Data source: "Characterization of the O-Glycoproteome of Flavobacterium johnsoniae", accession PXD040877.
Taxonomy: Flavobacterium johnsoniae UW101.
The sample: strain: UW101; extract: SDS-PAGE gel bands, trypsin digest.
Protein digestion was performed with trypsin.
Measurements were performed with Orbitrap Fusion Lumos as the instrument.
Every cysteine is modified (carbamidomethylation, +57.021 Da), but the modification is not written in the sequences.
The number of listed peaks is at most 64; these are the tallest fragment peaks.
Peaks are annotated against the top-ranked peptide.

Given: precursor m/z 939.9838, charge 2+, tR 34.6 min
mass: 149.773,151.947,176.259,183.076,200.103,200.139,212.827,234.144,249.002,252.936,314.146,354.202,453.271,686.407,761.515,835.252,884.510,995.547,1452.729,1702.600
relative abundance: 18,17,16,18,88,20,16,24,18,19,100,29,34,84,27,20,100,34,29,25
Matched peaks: b2-NH3 183.076, b2 200.103, y2 234.144, b3 314.146, PE(+14.02)L internal 354.202, PE(+14.02)LV internal 453.271, y6 686.407, y8 884.510, y9-NH3 995.547, y13 1452.729
Shortlist: {"AQNIGGYYQPTPE(+14.02)LVSK": 0.35}
Observed mass: 1877.953 Da